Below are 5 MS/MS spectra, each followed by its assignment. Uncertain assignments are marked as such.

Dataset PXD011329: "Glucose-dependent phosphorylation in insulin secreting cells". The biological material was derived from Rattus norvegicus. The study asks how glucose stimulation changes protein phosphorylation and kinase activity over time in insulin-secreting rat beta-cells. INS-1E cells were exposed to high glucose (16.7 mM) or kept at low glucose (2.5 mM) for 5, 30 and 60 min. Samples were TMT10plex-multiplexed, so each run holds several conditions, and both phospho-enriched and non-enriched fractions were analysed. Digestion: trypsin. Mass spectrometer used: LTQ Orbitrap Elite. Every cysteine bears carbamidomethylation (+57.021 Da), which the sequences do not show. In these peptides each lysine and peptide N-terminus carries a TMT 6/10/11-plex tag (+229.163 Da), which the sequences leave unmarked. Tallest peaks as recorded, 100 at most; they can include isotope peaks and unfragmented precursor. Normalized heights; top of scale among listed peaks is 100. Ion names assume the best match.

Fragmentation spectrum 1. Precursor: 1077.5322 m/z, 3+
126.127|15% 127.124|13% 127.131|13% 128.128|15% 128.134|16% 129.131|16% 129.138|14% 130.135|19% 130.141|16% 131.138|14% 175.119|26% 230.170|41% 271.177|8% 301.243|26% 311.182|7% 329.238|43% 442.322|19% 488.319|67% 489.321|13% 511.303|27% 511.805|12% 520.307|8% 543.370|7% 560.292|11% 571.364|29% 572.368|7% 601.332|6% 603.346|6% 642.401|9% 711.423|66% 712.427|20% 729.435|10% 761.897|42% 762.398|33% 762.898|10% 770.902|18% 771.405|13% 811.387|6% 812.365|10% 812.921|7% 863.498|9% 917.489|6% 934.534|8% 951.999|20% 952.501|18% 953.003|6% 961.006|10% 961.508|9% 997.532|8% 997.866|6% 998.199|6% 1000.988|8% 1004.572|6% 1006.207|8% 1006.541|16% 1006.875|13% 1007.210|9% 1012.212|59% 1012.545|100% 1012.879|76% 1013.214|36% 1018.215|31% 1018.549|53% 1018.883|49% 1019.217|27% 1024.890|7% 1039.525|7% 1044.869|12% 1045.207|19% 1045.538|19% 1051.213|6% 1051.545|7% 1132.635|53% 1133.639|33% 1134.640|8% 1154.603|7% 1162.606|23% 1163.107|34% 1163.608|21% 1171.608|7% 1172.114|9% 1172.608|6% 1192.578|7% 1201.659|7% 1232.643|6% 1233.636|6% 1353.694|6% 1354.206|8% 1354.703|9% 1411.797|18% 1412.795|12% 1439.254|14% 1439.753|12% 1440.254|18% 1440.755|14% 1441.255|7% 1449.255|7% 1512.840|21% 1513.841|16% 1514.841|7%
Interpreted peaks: 488.319 [y4] | 711.423 [b5-98] | 1132.635 [y10] | 329.238 [b1] | 761.897 [b13-98(2+)] | 230.170 [cleaved tag] | 1163.107 [y22-98(2+) iso1] | 762.398 [b13-98(2+) iso1] | 1133.639 [y10 iso1] | 571.364 [b3] | 511.303 [b8-98(2+)] | 301.243 [a1] | 175.119 [y1] | 1162.606 [y22-98(2+)] | 1512.840 [y14-98] | 1163.608 [y22-98(2+) iso2] | 712.427 [b5-98 iso1] | 130.135 [reporter ion] | 1045.538 [precursor-98(3+) iso2] | 1045.207 [precursor-98(3+) iso1] | 442.322 [b2] | 1411.797 [y13-98] | 129.131 [reporter ion] | 130.141 [reporter ion] | 128.134 [reporter ion] | 1513.841 [y14-98 iso1] | 128.128 [reporter ion] | 126.127 [reporter ion] | 129.138 [reporter ion] | 131.138 [reporter ion] | 489.321 [y4 iso1] | 127.131 [reporter ion] | 127.124 [reporter ion] | 1412.795 [y13-98 iso1] | 1044.869 [precursor-98(3+)] | 511.805 [b8-98(2+) iso1] | 560.292 [b8(2+)] | 762.898 [b13-98(2+) iso2] | 642.401 [b4] | 863.498 [y7] | 934.534 [y8] | 1000.988 [b17-98(2+)] | 1134.640 [y10 iso2] | 271.177 [y2-17] | 311.182 [int. PGR] | 572.368 [b3 iso1] | 543.370 [a3] | 1201.659 [y11-98] | 1514.841 [y14-98 iso2] | 603.346 [y5] | 917.489 [b16-98(2+)] | 601.332 [y11-98(2+)]
Candidate sequences: {"VLEAS(ph)PGRPASMDTPLS(ph)PTAFIDSILR": "very likely"}

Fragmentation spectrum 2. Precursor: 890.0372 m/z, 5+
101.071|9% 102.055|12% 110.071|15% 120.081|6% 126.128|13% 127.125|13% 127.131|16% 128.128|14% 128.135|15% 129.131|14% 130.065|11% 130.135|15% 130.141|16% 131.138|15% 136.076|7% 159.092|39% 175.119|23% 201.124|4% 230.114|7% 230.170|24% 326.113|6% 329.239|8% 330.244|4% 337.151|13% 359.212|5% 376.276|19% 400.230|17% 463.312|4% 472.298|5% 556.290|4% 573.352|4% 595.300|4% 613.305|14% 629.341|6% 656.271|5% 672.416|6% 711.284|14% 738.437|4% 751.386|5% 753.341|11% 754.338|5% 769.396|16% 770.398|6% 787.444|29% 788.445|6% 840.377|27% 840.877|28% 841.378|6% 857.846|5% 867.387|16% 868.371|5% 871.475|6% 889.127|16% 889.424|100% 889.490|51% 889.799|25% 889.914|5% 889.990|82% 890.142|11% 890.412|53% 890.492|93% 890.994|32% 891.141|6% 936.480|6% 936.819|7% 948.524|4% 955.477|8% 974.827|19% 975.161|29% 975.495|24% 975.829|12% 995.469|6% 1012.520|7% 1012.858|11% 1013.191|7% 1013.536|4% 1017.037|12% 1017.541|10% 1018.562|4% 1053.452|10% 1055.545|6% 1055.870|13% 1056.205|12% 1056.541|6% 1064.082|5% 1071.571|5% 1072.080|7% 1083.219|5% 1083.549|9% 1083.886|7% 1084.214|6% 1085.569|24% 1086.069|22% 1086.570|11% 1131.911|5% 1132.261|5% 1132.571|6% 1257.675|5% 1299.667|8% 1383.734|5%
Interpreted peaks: 159.092 [W immonium] | 787.444 [b5] | 975.161 [b25(3+) iso1] | 1085.569 [b18(2+)] | 230.170 [cleaved tag] | 975.495 [b25(3+) iso2] | 175.119 [y1] | 1086.069 [b18(2+) iso1] | 974.827 [b25(3+)] | 400.230 [y3] | 769.396 [y8-98] | 130.141 [reporter ion] | 127.131 [reporter ion] | 867.387 [y8] | 128.135 [reporter ion] | 130.135 [reporter ion] | 110.071 [H immonium] | 131.138 [reporter ion] | 128.128 [reporter ion] | 613.305 [y6-98] | 129.131 [reporter ion] | 711.284 [y6] | 127.125 [reporter ion] | 1055.870 [b27(3+) iso1] | 126.128 [reporter ion] | 975.829 [b25(3+) iso3] | 1056.205 [b27(3+) iso2] | 102.055 [E immonium] | 1017.037 [b17(2+)] | 1012.858 [b26(3+) iso1] | 1086.570 [b18(2+) iso2] | 1017.541 [b17(2+) iso1] | 1053.452 [y9] | 101.071 [Q immonium] | 955.477 [y9-98] | 1299.667 [b11] | 1012.520 [b26(3+)] | 230.114 [int. TQ] | 1013.191 [b26(3+) iso2] | 936.819 [b24(3+) iso1] | 788.445 [b5 iso1] | 936.480 [b24(3+)] | 1055.545 [b27(3+)] | 770.398 [y8-98 iso1] | 672.416 [b4] | 1056.541 [b27(3+) iso3] | 1131.911 [b29(3+)] | 472.298 [b2] | 359.212 [b1] | 556.290 [y5-98] | 573.352 [b3] | 948.524 [b16(2+)] | 201.124 [int. TV]
Candidate sequences: {"ELTVDPTAAGDVRPIMHHPPSQIDDLETQWGVGSS(ph)PQR": "very likely"}

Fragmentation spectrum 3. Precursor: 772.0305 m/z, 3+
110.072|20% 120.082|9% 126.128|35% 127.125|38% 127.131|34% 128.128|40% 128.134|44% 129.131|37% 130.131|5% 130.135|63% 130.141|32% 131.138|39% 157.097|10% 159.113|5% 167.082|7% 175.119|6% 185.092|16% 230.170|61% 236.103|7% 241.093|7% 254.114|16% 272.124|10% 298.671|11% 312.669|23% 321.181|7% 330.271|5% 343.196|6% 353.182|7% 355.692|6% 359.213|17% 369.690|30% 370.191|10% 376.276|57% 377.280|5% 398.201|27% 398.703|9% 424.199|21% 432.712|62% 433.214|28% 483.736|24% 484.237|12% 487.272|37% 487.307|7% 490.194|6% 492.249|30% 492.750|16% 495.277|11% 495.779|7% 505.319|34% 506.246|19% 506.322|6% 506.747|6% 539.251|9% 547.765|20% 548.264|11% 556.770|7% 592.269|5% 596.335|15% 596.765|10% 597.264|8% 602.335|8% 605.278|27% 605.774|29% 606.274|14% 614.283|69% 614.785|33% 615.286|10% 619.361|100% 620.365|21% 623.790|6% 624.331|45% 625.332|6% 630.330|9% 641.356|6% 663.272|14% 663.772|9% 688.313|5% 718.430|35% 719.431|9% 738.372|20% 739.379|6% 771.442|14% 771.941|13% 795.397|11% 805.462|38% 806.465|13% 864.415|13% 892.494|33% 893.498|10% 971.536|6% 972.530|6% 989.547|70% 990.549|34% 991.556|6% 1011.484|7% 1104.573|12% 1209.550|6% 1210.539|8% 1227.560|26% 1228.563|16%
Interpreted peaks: 619.361 [y3] | 989.547 [y7] | 614.283 [b9-98(2+)] | 130.135 [reporter ion] | 432.712 [b6-98(2+)] | 230.170 [cleaved tag] | 376.276 [y1] | 624.331 [b3] | 128.134 [reporter ion] | 128.128 [reporter ion] | 131.138 [reporter ion] | 805.462 [y5] | 127.125 [reporter ion] | 129.131 [reporter ion] | 487.272 [b2] | 718.430 [y4] | 126.128 [reporter ion] | 127.131 [reporter ion] | 990.549 [y7 iso1] | 505.319 [y2] | 614.785 [b9-98(2+) iso1] | 892.494 [y6] | 130.141 [reporter ion] | 369.690 [b4(2+)] | 433.214 [b6-98(2+) iso1] | 398.201 [b5(2+)] | 1227.560 [b9-98] | 312.669 [b3(2+)] | 620.365 [y3 iso1] | 738.372 [b4] | 110.072 [H immonium] | 506.246 [b7-98(2+)] | 359.213 [b1] | 1228.563 [b9-98 iso1] | 185.092 [int. PS] | 254.114 [int. PSS-18] | 596.335 [a3] | 663.272 [b9(2+)] | 806.465 [y5 iso1] | 864.415 [b6-98] | 1104.573 [y8] | 495.277 [y7(2+)] | 795.397 [b5] | 272.124 [int. PSS] | 157.097 [int. PS-28] | 893.498 [y6 iso1] | 615.286 [b9-98(2+) iso2] | 370.191 [b4(2+) iso1] | 120.082 [F immonium] | 398.703 [b5(2+) iso1] | 719.431 [y4 iso1] | 663.772 [b9(2+) iso1] | 602.335 [y3-17] | 556.770 [b8-98(2+)] | 1011.484 [b7-98] | 167.082 [int. PS-18] | 495.779 [y7(2+) iso1] | 487.307 [y2-18] | 991.556 [y7 iso2] | 506.747 [b7-98(2+) iso1] | 506.322 [y2 iso1] | 739.379 [b4 iso1] | 971.536 [y7-18] | 625.332 [b3 iso1] | 377.280 [y1 iso1] | 130.131 [reporter ion]
Candidate sequences: {"EQHNGS(ph)FTDPSSVNEK": "near certain"}

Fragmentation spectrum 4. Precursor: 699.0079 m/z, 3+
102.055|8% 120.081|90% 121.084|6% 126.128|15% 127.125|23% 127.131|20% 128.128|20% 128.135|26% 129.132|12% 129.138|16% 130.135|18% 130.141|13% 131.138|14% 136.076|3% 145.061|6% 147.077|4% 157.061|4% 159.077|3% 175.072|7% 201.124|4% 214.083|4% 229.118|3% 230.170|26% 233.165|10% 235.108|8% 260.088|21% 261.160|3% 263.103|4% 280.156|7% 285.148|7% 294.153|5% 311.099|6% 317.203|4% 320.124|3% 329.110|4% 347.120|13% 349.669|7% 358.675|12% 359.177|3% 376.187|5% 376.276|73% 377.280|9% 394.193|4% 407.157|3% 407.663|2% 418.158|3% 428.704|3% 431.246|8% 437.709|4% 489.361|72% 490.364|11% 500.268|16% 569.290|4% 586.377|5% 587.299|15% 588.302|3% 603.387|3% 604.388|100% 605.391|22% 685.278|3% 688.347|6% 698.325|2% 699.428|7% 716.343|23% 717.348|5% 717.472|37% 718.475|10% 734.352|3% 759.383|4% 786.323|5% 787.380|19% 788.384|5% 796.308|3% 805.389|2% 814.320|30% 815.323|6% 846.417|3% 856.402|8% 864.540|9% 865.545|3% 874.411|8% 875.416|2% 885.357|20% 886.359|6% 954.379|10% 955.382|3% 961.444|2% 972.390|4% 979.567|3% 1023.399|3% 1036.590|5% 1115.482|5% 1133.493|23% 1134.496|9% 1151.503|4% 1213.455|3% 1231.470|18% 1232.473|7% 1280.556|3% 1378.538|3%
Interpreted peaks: 604.388 [y3] | 120.081 [F immonium] | 376.276 [y1] | 489.361 [y2] | 717.472 [y4] | 814.320 [b5] | 230.170 [cleaved tag] | 128.135 [reporter ion] | 716.343 [b5-98] | 127.125 [reporter ion] | 1133.493 [b10-98] | 605.391 [y3 iso1] | 260.088 [int. SGD] | 885.357 [b6] | 128.128 [reporter ion] | 127.131 [reporter ion] | 787.380 [b6-98] | 130.135 [reporter ion] | 1231.470 [b10] | 500.268 [b3-98] | 129.138 [reporter ion] | 587.299 [b4-98] | 126.128 [reporter ion] | 131.138 [reporter ion] | 130.141 [reporter ion] | 347.120 [int. SSGD] | 129.132 [reporter ion] | 490.364 [y2 iso1] | 954.379 [b7-18] | 233.165 [int. FL-28] | 718.475 [y4 iso1] | 1134.496 [b10-98 iso1] | 864.540 [y5] | 377.280 [y1 iso1] | 431.246 [b2] | 874.411 [b7-98] | 235.108 [int. DF-28] | 102.055 [E immonium] | 1232.473 [b10 iso1] | 175.072 [int. SS] | 145.061 [int. SG] | 815.323 [b5 iso1] | 886.359 [b6 iso1] | 121.084 [F immonium iso1] | 717.348 [b5-98 iso1] | 376.187 [int. DFL] | 786.323 [a5] | 586.377 [y3-18] | 788.384 [b6-98 iso1] | 1036.590 [y7] | 317.203 [b1] | 157.061 [int. SS-18] | 201.124 [int. LD-28] | 263.103 [int. DF] | 147.077 [int. SS-28] | 972.390 [b7] | 796.308 [b5-18] | 1378.538 [b11] | 865.545 [y5 iso1] | 979.567 [y6] | 229.118 [int. LD] | 320.124 [int. GDF] | 261.160 [int. FL] | 407.157 [int. SGDF] | 159.077 [int. AS] | 1280.556 [b11-98] | 588.302 [b4-98 iso1] | 1213.455 [b10-18] | 685.278 [b4] | 955.382 [b7-18 iso1] | 875.416 [b7-98 iso1] | 961.444 [b8-98]
Candidate sequences: {"SNS(ph)SEASSGDFLDLK": "very likely"}

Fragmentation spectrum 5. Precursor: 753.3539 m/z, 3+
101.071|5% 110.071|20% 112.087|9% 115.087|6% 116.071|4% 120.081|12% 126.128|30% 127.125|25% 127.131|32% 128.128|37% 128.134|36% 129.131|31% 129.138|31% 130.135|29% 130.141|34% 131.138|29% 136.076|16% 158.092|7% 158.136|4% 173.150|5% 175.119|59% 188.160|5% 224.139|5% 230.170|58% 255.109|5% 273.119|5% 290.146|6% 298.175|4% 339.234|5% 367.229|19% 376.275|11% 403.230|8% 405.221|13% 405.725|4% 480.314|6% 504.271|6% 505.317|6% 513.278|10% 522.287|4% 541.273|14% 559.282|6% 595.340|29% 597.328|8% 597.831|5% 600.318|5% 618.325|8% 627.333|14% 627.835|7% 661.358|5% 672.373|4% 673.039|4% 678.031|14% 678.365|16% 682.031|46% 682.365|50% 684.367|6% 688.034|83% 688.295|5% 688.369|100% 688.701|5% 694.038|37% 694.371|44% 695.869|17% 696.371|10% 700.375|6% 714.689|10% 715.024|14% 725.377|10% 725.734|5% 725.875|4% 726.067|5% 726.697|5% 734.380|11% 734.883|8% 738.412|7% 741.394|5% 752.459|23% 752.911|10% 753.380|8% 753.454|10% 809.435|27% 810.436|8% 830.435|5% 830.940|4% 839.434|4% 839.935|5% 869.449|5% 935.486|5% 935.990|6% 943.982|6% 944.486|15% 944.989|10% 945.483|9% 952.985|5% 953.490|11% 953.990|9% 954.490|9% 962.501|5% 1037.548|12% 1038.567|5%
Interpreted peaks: 175.119 [y1] | 230.170 [cleaved tag] | 128.128 [reporter ion] | 128.134 [reporter ion] | 130.141 [reporter ion] | 127.131 [reporter ion] | 129.138 [reporter ion] | 129.131 [reporter ion] | 126.128 [reporter ion] | 130.135 [reporter ion] | 595.340 [b3] | 131.138 [reporter ion] | 809.435 [b5] | 127.125 [reporter ion] | 110.071 [H immonium] | 367.229 [b1] | 695.869 [b10-98(2+)] | 405.221 [b5(2+)] | 1037.548 [b7] | 513.278 [int. LDRQ] | 696.371 [b10-98(2+) iso1] | 112.087 [R-17 immonium] | 597.328 [b8(2+)] | 403.230 [y3] | 810.436 [b5 iso1] | 158.092 [y1-17] | 559.282 [y5-98] | 480.314 [b2] | 290.146 [y2] | 339.234 [a1] | 273.119 [y2-17] | 597.831 [b8(2+) iso1] | 661.358 [b9(2+)] | 101.071 [Q immonium] | 672.373 [y6-98] | 298.175 [b3(2+)] | 405.725 [b5(2+) iso1]
Candidate sequences: {"HLDVDLDRQS(ph)LSS(ph)IDR": "likely", "HLDVDLDRQS(ph)LS(ph)SIDR": "long shot"}
The peaks do not settle the modification site.